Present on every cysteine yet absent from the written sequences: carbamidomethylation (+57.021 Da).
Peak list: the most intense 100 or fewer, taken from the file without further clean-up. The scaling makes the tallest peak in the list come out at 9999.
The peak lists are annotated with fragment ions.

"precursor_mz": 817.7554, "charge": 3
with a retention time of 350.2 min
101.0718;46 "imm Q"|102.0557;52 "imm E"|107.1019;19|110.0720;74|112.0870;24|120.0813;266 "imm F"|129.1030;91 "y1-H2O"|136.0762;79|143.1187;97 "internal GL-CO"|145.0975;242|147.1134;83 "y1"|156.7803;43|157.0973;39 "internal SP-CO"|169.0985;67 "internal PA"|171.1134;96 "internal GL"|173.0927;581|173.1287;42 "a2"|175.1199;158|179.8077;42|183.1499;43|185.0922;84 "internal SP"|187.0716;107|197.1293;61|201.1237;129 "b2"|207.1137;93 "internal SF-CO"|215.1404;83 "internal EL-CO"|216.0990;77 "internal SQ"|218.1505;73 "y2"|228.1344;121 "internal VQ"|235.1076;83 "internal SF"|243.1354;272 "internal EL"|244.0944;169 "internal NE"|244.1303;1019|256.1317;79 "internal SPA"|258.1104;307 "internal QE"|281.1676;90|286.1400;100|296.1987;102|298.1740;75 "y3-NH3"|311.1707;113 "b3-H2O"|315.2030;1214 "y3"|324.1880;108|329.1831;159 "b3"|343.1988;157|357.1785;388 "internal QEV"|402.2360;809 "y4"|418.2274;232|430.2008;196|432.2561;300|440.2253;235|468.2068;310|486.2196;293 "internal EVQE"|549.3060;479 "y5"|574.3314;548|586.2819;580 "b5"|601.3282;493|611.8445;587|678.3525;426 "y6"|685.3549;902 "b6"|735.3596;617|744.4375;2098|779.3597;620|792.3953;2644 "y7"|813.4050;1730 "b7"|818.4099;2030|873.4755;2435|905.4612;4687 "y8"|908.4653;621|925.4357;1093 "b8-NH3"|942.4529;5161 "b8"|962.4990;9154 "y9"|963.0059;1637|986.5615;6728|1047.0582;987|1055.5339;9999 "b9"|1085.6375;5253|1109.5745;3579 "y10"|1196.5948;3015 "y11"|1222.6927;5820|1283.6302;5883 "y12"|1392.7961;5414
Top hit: LSQQEVQELLSSFGLNEFSPAK - 99%
Mods: none
Theoretical neutral mass: 2450.2329 Da
Error: +4.7 ppm
Matched intensity: 58%
Cleavages seen: 19 of 21
Neutral mass: 2450.244 Da

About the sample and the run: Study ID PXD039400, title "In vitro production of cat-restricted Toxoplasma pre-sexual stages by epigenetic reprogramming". Species in the dataset: Homo sapiens and Toxoplasma gondii RH. Experimental condition: strain: RH AP2XII-1 mAID / AP2XI-2 mAID; material: infected human foreskin fibroblast cells; genotype: AP2XII-1 and AP2XI-2 conditional double knockdown (auxin-inducible degron); treatment: indole-3-acetic acid (AP2 depletion); time: 48 h; medium: DMEM with 10% fetal bovine serum. Digested with trypsin. The instrument in this experiment was Q Exactive HF.